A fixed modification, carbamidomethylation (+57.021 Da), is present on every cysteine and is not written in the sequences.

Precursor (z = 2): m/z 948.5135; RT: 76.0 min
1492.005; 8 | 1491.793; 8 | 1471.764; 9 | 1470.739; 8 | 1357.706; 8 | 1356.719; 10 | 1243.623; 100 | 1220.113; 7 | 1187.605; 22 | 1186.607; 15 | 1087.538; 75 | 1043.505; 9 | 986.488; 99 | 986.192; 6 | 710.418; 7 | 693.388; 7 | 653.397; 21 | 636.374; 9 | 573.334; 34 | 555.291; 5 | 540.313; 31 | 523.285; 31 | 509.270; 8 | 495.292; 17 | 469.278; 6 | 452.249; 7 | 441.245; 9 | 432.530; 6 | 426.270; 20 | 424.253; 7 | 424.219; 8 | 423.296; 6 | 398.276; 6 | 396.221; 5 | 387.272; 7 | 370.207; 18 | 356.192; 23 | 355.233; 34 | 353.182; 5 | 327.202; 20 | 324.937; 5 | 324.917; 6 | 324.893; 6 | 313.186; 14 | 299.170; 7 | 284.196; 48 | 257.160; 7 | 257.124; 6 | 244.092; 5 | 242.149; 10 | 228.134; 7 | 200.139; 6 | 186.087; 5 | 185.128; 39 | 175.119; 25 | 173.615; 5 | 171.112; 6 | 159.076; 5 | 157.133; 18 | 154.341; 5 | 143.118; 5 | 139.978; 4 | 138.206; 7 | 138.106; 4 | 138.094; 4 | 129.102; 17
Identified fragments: 143.118 internal VA-28 | 157.133 a2 | 171.112 internal VA | 175.119 y1 | 185.128 b2 | 186.087 internal AN | 200.139 internal NI-28 | 228.134 internal NI | 242.149 internal VAA | 257.124 internal AAN | 284.196 b3 | 299.170 internal ANI | 355.233 b4 | 356.192 internal VAAN | 370.207 internal AANI | 387.272 y3 | 398.276 a5 | 426.270 b5 | 523.285 b6-17 | 540.313 b6 | 573.334 y5 | 636.374 b7-17 | 653.397 b7 | 693.388 b8-17 | 710.418 b8 | 986.488 y9 | 1087.538 y10 | 1186.607 y11 | 1187.605 y11 13C | 1243.623 y12 | 1356.719 y13 | 1470.739 y14
Peptide: AIVAANIGVTPSNDGEVIR
Chance of being right: 0.99
Close rivals: none
Formula: C81H138N24O28
Mass error: +0.6 ppm
Share of listed intensity explained: 75%
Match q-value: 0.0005
Measured neutral mass: 1895.012 Da
Residues the ladder does not order: A1-I2, P11-D14, G15-E16, V17-I18

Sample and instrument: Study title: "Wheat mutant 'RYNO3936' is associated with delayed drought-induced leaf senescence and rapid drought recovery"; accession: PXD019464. The sample material stems from Triticum aestivum. The sample: material: leaf. Protease used: trypsin. Source instrument: Orbitrap Fusion.